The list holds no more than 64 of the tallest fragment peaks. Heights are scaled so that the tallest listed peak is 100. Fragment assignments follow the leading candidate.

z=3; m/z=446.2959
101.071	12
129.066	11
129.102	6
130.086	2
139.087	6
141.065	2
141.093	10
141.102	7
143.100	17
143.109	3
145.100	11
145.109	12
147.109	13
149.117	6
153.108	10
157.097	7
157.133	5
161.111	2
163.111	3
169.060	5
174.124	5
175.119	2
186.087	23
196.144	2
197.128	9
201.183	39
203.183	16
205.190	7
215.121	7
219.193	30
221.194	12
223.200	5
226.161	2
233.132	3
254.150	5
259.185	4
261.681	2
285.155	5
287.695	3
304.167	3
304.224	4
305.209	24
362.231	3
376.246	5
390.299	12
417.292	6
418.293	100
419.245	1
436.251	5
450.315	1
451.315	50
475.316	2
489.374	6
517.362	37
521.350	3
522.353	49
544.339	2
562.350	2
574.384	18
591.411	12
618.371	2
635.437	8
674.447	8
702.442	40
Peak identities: 451.32 y1+ +K(itraq8), 226.16 y1++, 522.35 y2+ +A, 261.68 y2++, 635.44 y3+ +I, 418.29 b1+ +(itraq8)-L, 517.36 b2+ +V, 574.38 b3+ +G, 702.44 b4+ +Q, 390.30 a1+, 489.37 a2+, 674.45 a4+, 129.10 internal VG-CO, 157.10 internal VG, 186.09 internal GQ, 285.16 internal VGQ, 101.07 immonium Q, 305.21 whole tag
Potential peptides:
* (itraq8)-LVGQIAK(itraq8) (0.70)
* (itraq8)-LVGQLAK(itraq8) (0.30)
Measured neutral mass: 1335.866 Da

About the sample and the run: Sample species: Microcystis aeruginosa. Sample conditions: strain: FACHB-905; material: cells; medium: BG-11 with varied phosphorus; time: 7 days; mixed conditions: phosphorus 5.4 mg/L (2 replicates), 0.054 mg/L (3 replicates), 0 mg/L (3 replicates); fraction: SCX fraction 7. Digestion was done with trypsin. MS/MS on Q Exactive HF, fragmentation by HCD.